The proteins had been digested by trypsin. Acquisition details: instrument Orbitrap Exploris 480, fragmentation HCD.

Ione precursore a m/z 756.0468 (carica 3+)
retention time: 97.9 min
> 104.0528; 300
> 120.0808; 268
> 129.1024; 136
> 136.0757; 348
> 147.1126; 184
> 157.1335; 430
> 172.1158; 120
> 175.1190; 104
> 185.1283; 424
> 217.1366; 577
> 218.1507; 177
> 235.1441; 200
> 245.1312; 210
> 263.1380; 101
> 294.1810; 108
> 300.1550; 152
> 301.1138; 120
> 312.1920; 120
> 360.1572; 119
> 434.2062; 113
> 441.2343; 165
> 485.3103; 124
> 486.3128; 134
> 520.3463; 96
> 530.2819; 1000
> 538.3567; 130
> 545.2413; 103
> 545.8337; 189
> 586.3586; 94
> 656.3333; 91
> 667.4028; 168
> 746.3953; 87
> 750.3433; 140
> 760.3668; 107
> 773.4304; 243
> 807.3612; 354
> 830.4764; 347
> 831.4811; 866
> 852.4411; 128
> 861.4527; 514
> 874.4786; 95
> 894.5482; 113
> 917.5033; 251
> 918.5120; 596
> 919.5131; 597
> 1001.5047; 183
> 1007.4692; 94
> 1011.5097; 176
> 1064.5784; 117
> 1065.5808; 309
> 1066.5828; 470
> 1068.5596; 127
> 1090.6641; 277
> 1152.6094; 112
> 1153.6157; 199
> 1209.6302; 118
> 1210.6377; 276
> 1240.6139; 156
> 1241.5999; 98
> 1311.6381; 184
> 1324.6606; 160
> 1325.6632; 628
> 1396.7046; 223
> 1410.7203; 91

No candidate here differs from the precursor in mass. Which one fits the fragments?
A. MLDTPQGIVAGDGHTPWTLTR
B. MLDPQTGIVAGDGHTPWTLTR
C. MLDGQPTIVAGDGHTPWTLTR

(C)
Matches among the b and y ions: 11 for A, 11 for B and 13 for C.

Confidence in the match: high
Labelled peaks: 217.1366 a2, 861.4527 y16^2+, 104.0528 M immonium, 773.4304 y6, 245.1312 b2, 1311.6381 y12, 1011.5097 y19^2+, 1240.6139 y11, 852.4411 y16-H2O^2+, 1068.5596 y9, 312.1920 PTI internal, 301.1138 DGQ internal, 360.1572 b3, 294.1810 PTI-H2O internal, 175.1190 y1, 545.2413 b5, 874.4786 y7, 1410.7203 y13, 656.3333 y12^2+